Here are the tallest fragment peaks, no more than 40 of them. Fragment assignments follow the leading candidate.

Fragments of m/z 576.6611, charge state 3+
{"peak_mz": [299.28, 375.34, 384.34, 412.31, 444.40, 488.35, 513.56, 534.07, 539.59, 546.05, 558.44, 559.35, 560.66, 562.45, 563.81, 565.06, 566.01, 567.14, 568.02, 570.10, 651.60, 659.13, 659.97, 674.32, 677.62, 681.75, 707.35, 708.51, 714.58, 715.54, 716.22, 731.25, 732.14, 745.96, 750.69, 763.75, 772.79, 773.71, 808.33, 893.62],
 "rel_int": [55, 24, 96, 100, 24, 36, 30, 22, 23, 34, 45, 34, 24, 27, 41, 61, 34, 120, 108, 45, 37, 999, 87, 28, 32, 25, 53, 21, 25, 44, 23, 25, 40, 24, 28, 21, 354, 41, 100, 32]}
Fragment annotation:
375.34: y3 +SLR
546.05: y9^2+
659.13: y11^2+ +PE
715.54: y12^2+ +I
772.79: y13^2+ +N
808.33: y14^2+ +A
299.28: b3 +IAN
412.31: b4 +I
677.62: b12^2+
384.34: a4
Rank 1: IANIPEDKPVYLSLR
Match confidence: confident, 99%
PTMs: none | Precursor mass error: -0.2 ppm | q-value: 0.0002 | Residues whose order the peaks leave open: P5-E6, D7-L12, S13-R15

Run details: Origin (species): Selaginella moellendorffii. Experimental condition: run type: fraction series; material: green tissue; extract: native protein extract, size exclusion chromatography; fraction: SEC fraction 04. Proteolytic enzyme: trypsin. The mass spectrometer was Orbitrap Fusion Lumos. Fragment m/z values are accurate only to about 0.5.